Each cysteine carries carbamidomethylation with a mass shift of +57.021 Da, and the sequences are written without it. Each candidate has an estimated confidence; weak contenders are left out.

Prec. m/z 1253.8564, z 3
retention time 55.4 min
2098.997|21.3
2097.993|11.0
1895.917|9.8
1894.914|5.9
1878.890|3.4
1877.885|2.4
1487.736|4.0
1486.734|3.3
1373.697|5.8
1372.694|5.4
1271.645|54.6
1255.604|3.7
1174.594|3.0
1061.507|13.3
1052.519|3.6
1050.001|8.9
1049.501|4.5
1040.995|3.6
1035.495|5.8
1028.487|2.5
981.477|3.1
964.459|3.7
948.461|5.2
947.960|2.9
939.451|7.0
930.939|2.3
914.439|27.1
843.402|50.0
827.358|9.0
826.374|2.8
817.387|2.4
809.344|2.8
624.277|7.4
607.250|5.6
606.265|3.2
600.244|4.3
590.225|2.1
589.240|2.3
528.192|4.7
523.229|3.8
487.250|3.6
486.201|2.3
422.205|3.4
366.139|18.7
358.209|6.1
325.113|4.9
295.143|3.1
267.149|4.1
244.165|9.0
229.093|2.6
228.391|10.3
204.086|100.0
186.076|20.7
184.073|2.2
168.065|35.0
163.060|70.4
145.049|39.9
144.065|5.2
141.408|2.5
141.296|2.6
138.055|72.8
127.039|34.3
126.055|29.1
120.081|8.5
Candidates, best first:
  FFN(+1864.63)NTPLFAPCVENPK, probability 90%
Mods: an N-glycan of composition HexNAc2Hex9 on N3; Molecular formula: C158H243N23O79S; Calculated monoisotopic mass: 3758.5425 Da; Precursor mass error: +1.3 ppm; Explained intensity: 71%; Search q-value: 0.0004; Residues the ladder does not order: P10-V12, P15-K16
Peak assignments: 120.081 is F immonium, 138.055 is HexNAc fragment, 144.065 is HexNAc fragment, 168.065 is HexNAc-2H2O, 186.076 is HexNAc-H2O, 204.086 is HexNAc, 229.093 is int(NN), 244.165 is y2, 267.149 is a2, 295.143 is b2, 358.209 is y3, 366.139 is HexHexNAc, 422.205 is y7^2+, 486.201 is int(PCVE), 487.250 is y4, 523.229 is b4, 528.192 is Hex2HexNAc, 600.244 is int(PCVEN), 606.265 is b5-H2O, 607.250 is b5-NH3, 624.277 is b5, 817.387 is b7-NH3, 826.374 is y7-NH3, 843.402 is y7, 914.439 is y8, 947.960 is Y0^2+, 948.461 is Y0^2+ isotope, 964.459 is b8-NH3, 981.477 is b8, 1035.495 is b9-NH3, 1049.501 is Y1^2+, 1050.001 is Y1^2+ isotope, 1052.519 is b9, 1061.507 is y9, 1174.594 is y10, 1271.645 is y11, 1372.694 is y12, 1373.697 is y12 isotope, 1486.734 is y13, 1487.736 is y13 isotope, 1894.914 is Y0, 1895.917 is Y0 isotope, 2097.993 is Y1, 2098.997 is Y1 isotope

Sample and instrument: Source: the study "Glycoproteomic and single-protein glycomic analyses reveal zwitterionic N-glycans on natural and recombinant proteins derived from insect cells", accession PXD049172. Species listed for the study: Spodoptera frugiperda and Trichoplusia ni. Experimental condition: strain: Sf9; material: whole cell lysate; medium: IPL-41 medium without additives; time: 4 days; extract: tryptic glycopeptides, IP-HILIC enriched; fraction: IP-HILIC fraction 35. Proteolysis was carried out with trypsin. Acquisition was done on Orbitrap Exploris 480.